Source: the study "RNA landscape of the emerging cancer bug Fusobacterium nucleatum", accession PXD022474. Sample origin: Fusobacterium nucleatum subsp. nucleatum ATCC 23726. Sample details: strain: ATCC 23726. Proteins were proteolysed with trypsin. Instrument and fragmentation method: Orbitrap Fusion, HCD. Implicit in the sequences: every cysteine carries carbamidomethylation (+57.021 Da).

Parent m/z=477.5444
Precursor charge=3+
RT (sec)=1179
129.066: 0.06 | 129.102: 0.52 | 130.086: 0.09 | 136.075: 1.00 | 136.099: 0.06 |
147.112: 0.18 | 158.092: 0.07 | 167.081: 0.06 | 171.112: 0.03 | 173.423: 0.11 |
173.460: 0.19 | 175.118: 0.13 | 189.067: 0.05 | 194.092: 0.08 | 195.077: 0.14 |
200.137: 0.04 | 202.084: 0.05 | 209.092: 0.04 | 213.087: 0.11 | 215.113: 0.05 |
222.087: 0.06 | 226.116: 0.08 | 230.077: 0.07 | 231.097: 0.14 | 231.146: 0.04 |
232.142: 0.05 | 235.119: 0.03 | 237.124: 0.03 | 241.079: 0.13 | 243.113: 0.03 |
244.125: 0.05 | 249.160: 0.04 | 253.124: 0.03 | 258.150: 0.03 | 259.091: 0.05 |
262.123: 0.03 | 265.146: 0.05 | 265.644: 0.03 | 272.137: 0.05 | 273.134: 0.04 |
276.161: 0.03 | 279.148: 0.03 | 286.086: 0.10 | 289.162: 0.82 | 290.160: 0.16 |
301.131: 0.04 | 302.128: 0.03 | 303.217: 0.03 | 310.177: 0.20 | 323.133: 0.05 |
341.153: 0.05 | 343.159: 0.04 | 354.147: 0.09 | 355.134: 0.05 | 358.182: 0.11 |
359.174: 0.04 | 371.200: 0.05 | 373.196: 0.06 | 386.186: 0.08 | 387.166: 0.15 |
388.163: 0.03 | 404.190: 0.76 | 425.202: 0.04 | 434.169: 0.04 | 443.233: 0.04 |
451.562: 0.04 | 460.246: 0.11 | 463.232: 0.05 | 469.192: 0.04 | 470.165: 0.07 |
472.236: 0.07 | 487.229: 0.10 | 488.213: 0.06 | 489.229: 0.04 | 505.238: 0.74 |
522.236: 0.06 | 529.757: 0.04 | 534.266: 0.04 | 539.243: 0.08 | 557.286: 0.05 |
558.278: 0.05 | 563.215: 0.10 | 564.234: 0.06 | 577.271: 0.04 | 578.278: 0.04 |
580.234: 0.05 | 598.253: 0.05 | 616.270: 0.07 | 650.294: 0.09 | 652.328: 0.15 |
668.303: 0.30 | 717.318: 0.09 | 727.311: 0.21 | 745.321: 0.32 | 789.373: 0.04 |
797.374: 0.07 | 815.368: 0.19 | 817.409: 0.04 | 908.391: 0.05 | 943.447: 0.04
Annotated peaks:
175.118  y1
232.142  y2
289.162  y3
404.190  y4
505.238  y5
253.124  y5 2+
668.303  y6
815.368  y7
943.447  y8
472.236  y8 2+
529.757  y9 2+
259.091  b2
158.092  y1-NH3
215.113  y2-NH3
272.137  y3-NH3
387.166  y4-NH3
487.229  y5-H2O
488.213  y5-NH3
650.294  y6-H2O
463.232  y8-H2O 2+
241.079  b2-H2O
598.253  b5-H2O
745.321  b6-H2O
908.391  b7-H2O
563.215  b9-NH3 2+
231.097  a2
202.084  internal ND-CO
230.077  internal ND
136.075  imm. Y
Candidate sequences: {"EENDKFYTN[Deamidated]GGR": "99%"}
Modified residues: deamidation on N9
Chemical formula: C60H87N17O24
Theoretical neutral mass: 1429.6110 Da
Mass error: +0.3 ppm
Cleavages seen: 10 of 11
Species: Fusobacterium nucleatum
Neutral mass: 1429.611 Da
Stretches of unproven order: none